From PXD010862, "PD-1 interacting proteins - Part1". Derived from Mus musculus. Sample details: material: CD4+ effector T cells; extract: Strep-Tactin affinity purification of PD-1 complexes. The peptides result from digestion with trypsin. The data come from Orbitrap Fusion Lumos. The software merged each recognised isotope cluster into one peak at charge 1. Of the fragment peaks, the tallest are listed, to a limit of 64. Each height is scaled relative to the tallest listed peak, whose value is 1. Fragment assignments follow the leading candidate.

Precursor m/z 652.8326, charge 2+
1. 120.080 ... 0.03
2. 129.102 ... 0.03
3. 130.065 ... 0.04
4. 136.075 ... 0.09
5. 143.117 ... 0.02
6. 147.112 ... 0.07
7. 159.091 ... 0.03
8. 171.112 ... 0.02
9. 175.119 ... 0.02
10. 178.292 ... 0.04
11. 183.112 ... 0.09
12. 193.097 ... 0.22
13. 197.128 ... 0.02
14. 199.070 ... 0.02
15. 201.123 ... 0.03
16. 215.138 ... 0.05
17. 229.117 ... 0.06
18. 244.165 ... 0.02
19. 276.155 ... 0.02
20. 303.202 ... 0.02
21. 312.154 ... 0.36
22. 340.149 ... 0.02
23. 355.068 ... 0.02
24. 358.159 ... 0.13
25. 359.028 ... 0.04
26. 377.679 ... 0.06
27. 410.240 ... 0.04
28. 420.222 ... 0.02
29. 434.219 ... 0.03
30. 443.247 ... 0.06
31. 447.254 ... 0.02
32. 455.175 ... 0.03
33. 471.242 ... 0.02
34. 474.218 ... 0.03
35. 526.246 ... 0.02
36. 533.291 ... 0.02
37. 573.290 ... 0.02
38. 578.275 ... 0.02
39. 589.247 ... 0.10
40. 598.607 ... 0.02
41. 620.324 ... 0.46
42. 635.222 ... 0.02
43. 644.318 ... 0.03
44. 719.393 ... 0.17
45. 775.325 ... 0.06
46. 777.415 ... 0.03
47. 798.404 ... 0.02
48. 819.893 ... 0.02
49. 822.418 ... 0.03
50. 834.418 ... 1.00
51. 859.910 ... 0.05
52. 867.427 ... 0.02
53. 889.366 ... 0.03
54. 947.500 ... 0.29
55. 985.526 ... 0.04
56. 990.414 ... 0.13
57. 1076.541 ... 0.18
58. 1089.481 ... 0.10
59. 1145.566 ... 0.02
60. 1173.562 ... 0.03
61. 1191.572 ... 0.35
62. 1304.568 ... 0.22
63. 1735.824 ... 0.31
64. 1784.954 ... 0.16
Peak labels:
| m/z | ion |
|---|---|
| 834.418 | y8 |
| 620.324 | y6 |
| 1191.572 | y11 |
| 947.500 | y9 |
| 1076.541 | y10 |
| 719.393 | y7 |
| 358.159 | b3 |
| 147.112 | y1 |
| 229.117 | b2 |
| 443.247 | a4 |
| 201.123 | a2 |
| 129.102 | y1-18 |
| 644.318 | precursor-17^2 |
| 1173.562 | y11-18 |
| 533.291 | y5 |
| 340.149 | b3-18 |
| 303.202 | y3 |
| 471.242 | b4 |
Hits:
1. LS[+27.9949]EIDVSTEGVK: high
Formula: C55H93N13O23; Matched intensity: 51%; Cleavages seen: 9 of 11; Protein match: EF-hand domain-containing protein D2 (Efhd2, Q9D8Y0); Protein's organism: Mus musculus; Observed mass: 1303.651 Da; Residues whose order the peaks leave open: T8-E9, G10-V11